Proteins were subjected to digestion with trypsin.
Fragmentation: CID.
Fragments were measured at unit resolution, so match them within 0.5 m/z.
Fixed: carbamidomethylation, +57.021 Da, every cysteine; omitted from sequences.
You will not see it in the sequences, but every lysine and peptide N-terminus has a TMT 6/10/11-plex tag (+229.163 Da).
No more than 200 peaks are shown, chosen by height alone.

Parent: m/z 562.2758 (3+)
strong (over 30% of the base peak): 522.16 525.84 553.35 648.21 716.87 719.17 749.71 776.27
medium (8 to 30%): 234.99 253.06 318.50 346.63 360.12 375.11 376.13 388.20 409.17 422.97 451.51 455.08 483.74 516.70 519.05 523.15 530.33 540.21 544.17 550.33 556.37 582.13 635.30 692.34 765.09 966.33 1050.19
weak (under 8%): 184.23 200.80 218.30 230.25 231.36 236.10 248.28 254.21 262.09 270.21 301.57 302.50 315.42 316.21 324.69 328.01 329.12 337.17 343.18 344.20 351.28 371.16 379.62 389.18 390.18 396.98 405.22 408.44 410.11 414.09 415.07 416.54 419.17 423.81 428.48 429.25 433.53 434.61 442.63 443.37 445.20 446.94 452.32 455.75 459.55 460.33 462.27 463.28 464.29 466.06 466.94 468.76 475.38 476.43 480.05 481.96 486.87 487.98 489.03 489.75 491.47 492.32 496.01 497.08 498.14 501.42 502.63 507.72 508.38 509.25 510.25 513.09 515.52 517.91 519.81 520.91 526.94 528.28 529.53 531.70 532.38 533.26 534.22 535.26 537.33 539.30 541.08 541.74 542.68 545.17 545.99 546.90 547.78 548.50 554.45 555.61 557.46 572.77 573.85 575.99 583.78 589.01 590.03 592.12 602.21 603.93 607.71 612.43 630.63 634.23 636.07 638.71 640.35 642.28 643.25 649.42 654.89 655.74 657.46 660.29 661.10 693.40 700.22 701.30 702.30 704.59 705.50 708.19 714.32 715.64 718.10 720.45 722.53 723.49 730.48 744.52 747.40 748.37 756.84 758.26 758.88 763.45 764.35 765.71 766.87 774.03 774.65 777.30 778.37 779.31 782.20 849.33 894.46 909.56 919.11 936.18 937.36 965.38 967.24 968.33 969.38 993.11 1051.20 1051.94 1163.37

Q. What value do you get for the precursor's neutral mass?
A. With 1.00728 as the proton mass, (m/z − 1.00728) × 3 = 1683.806 Da.

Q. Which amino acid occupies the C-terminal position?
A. Histidine [H].

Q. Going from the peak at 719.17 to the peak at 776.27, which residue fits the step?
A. The observed gap, 57.10, agrees with the residue mass of glycine (G), 57.02.

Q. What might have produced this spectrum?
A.
1) CEEAGCGGLLRPH, almost certain, 99%

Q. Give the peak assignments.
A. y2-H2O (234.99) | y2 (253.06) | y6++ or y10+++ (346.63) | b4++ (360.12) | y7++ (375.11) | y3 (409.17) | y3 isotope (410.11) | y8++ (455.08) | y9++ (483.74) | b8-H2O++ (516.70) | b2 or y10++ (519.05) | y4 (522.16) | y4 isotope (523.15) | b8++ (525.84) | precursor-H2O+++ (556.37) | b9++ (582.13) | y5 (635.30) | b3 or y12++ (648.21) | y6 (692.34) | y6 isotope (693.40) | b11++ (716.87) | b4 (719.17) | b5 (776.27) | b5 isotope (777.30) | y9 (966.33) | y9 isotope (967.24) | b9 (1163.37)

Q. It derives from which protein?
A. NAD-dependent protein deacylase sirtuin-5, mitochondrial (SIRT5, Q9NXA8, Homo sapiens), residues 207 to 219; it is shared, with other genes numbering 1.

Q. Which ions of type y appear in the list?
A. y2, y3, y4, y5, y6, y7, y8 and y9.

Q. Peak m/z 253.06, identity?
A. It is y2 at m/z 253.06: the last 2 residues (PH), charge 1+.